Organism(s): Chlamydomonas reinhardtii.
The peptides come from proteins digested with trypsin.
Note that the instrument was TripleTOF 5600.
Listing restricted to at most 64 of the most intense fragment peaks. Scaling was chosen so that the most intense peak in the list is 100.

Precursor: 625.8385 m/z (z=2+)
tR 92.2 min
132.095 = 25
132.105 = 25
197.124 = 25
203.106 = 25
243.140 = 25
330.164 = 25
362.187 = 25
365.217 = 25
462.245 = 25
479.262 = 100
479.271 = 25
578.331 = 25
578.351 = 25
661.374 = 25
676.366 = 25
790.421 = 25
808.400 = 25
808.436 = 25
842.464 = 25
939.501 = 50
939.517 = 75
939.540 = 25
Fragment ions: 330.16 is internal VTE; 362.19 is y3; 365.22 is internal LPPG; 479.26 is internal PPGLN; 578.33 is internal PPGLNV; 676.37 is b7; 790.42 is b8; 842.46 is y8; 939.52 is y9
ID: (pyro)-QSLPPGLNVTEL
Certainty: high, 90%
Chemical formula: C56H91N13O19
Monoisotopic mass: 1249.6554 Da
Precursor error: +5.6 ppm
Share of listed intensity explained: 50%
Cleavages seen: 5 of 11
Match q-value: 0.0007
Species: Chlamydomonas reinhardtii
Neutral mass: 1249.662 Da